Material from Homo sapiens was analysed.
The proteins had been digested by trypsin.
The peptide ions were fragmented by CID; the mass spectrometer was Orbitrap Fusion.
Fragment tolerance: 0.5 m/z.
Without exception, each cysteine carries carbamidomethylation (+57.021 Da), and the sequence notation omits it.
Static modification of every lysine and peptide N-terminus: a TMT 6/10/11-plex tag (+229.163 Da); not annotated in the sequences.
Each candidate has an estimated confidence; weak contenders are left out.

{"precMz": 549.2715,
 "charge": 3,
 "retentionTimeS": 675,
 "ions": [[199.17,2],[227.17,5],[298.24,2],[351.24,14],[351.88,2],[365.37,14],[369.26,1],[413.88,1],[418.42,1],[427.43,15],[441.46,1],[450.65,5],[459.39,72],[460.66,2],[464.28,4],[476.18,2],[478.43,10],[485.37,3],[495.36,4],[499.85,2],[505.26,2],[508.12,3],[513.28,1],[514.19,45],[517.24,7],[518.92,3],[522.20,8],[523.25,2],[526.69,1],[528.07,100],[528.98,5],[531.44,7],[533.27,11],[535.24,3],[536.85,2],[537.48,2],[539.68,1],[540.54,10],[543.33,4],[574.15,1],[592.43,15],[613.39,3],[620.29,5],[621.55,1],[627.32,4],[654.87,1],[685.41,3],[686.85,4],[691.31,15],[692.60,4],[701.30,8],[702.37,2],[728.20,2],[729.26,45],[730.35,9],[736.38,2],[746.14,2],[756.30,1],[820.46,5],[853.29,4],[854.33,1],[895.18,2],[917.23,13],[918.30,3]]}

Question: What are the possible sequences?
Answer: SMSGHPEAAQM(+15.99)VR 0.99

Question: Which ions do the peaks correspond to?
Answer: y9(2+) (528.07), y8(2+) (459.39), b8(2+) (514.19), b5 (729.26), y6 (691.31), b4 (592.43), b5(2+) or y10-18(3+) (365.37), y8 (917.23), b7(2+) (478.43), b9-18(2+) (540.54), b5 iso1 (730.35), b3-18 (517.24), y5 (620.29), y7 (820.46), b11(2+) (686.85), b3 (535.24), y8 iso1 (918.30), b10(2+) (613.39), b12(2+) (736.38)

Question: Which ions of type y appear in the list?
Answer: y5, y6, y7, y8 and y9.

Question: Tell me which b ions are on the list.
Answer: b3, b4, b5, b7, b8, b10, b11 and b12.

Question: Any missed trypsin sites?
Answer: No, none.

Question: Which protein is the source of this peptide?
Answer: Cytoskeleton-associated protein 5 (CKAP5, Q14008), residues 1469 to 1481.